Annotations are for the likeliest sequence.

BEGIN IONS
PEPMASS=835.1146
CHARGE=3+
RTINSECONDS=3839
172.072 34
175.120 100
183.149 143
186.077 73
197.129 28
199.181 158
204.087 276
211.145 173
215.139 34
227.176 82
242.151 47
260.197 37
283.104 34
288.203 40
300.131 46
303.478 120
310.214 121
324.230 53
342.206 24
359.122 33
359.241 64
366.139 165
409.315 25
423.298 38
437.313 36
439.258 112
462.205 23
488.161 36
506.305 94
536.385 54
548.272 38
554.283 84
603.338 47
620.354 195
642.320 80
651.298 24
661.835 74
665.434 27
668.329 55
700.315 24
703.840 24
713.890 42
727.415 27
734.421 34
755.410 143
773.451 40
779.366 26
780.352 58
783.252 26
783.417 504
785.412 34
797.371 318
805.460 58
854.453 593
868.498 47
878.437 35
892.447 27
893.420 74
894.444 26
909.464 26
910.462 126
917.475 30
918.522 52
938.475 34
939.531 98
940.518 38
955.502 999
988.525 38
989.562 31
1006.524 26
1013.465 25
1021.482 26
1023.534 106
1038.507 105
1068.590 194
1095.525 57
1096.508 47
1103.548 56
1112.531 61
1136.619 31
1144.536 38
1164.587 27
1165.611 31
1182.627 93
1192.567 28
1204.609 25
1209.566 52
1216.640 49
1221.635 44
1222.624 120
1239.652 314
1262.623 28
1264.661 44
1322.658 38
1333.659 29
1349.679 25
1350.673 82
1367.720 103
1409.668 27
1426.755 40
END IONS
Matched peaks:
y1 175.120
y2 288.203
y3 359.241
y4 506.305
y5 620.354
y6 783.417
y7 854.453
y8 955.502
y9 1068.590
y10 1182.627
y11 1239.652
y12 1367.720
b2 227.176
b3 324.230
b4 437.313
b5 536.385
b6 665.434
b9 1023.534
b10 1136.619
y8-NH3 938.475
y10-NH3 1165.611
y11-H2O 1221.635
y11-NH3 1222.624
y12-NH3 1350.673
b9-NH3 1006.524
a2 199.181
a4 409.315
int GN 172.072
int LP-CO 183.149
int LT-H2O 197.129
int LP 211.145
int LT 215.139
int LQ 242.151
int QGN 300.131
int PLV 310.214
int LVE 342.206
int EDN 359.122
int LPLV 423.298
int PLVE 439.258
int EDNE 488.161
int PLVED 554.283
int PLVEDN 668.329
Match: LLPLVEDNELQGNLTAYNFALR
Estimated probability: 0.99
PTMs: none
Molecular formula: C113H179N29O35
Calculated monoisotopic mass: 2502.3118 Da
Error: +4.0 ppm
Neutral mass: 2502.322 Da
Likely also present: REDLQLIAISDDSFLTLM[Oxidation]TESGDLREDLK/4 at m/z 835.67, with y2 260.197, b5 642.320, b6 755.410, y6 773.451, b8 939.531, y11 1262.623, y12 1409.668

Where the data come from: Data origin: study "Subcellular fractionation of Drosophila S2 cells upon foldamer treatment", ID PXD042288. Species: Drosophila melanogaster. Sample conditions: material: cultured cells; medium: Schneider's Drosophila medium; time: 48 h. Protein digestion was performed with trypsin. Fragmentation: HCD; instrument: Q Exactive HF.